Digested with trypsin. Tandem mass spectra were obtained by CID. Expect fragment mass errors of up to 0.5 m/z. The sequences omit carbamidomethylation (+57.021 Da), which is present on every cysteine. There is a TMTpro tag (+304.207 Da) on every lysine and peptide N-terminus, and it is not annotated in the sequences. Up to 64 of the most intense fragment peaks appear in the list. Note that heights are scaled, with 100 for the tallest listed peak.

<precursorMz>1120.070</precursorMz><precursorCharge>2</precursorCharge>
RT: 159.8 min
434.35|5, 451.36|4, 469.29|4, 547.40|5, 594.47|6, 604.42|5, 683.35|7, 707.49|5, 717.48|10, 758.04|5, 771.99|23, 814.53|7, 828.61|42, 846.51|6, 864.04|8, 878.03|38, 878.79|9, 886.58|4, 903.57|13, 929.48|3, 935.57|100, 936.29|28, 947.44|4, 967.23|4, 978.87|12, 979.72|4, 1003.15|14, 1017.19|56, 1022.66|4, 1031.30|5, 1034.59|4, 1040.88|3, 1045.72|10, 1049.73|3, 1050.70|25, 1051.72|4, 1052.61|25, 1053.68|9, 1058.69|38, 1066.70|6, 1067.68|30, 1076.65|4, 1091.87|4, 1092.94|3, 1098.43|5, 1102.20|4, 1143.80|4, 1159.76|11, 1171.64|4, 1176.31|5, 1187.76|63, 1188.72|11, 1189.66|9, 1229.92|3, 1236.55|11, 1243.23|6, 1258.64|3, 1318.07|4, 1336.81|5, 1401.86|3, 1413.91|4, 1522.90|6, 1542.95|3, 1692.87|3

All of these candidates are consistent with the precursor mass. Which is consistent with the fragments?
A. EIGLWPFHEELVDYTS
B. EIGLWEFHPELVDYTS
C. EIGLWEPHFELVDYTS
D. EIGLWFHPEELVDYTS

D, that is, EIGLWFHPEELVDYTS.

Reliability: firm
Identified fragments: 935.57 b13^2, 1187.76 b7, 1017.19 b14^2, 828.61 b11^2, 1058.69 b15-18^2, 878.03 b12^2, 1067.68 b15^2, 1050.70 b6, 1052.61 y9, 771.99 b10^2, 903.57 b5, 1159.76 a7, 1188.72 b7 M+1, 717.48 b4, 1189.66 y10, 1053.68 y9 M+1, 1522.90 y12, 1336.81 y11, 434.35 b1, 604.42 b3, 547.40 b2, 1413.91 b9, 1171.64 y10-18, 1022.66 a6, 886.58 b5-17, 1051.72 b6 M+1, 1034.59 y9-18, 1542.95 b10, 1692.87 y14